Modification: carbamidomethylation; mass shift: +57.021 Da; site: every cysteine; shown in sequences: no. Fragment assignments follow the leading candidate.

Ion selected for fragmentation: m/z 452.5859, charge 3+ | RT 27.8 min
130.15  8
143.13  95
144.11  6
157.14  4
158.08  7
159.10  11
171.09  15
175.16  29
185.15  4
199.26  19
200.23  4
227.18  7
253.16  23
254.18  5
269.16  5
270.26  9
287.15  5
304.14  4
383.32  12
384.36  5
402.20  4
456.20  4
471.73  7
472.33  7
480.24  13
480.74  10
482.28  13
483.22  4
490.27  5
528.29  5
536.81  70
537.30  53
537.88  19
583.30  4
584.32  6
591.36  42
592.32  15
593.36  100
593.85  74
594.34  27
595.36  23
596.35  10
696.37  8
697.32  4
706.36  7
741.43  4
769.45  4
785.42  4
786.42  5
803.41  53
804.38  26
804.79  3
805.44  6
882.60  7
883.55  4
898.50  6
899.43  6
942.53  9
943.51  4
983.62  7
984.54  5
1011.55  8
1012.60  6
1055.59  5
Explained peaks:
175.16 y1 +R
304.14 y2 +E
490.27 y3 +W
591.36 y4 +T
706.36 y5 +D
803.41 y6 +P
402.20 y6(2+)
480.24 y7(2+) +R
536.81 y8(2+) +I
593.36 y9(2+) +I
171.09 b2 +GL
199.26 b4(2+) +II
383.32 b7(2+) +RPD
157.14 y1-H2O
158.08 y1-NH3
785.42 y6-H2O
942.53 y7-NH3
143.13 a2
159.10 imm(W)
592.32 y4 13C
804.38 y6 13C
943.51 y7-NH3 13C
Rank 1: GLIIRPDTWER
Confidence: 99%
Alternatives: none in contention
PTMs: none; Formula: C61H98N18O17; Monoisotopic mass: 1354.7357 Da; Precursor error: +0.1 ppm; Intensity explained: 56%; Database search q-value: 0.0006; From protein: Uncharacterized protein (CHLRE_07g350950v5, A0A2K3DLC4); Position in protein: 121-131; Stretches of unproven order: G1-L2

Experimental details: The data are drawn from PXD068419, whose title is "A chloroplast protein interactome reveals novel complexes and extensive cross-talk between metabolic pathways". The sample originates from Chlamydomonas reinhardtii. The sample: material: cells; genotype: expressing Venus-3xFLAG-tagged chloroplast protein; treatment: anti-FLAG affinity purification; medium: TP medium, air bubbling, 150 umol photons m-2 s-1 light; extract: FLAG pull-down eluate, in-gel tryptic digest. enzyme=trypsin. The instrument was Orbitrap Fusion Lumos. The fragment scans are low resolution (about ±0.5 m/z).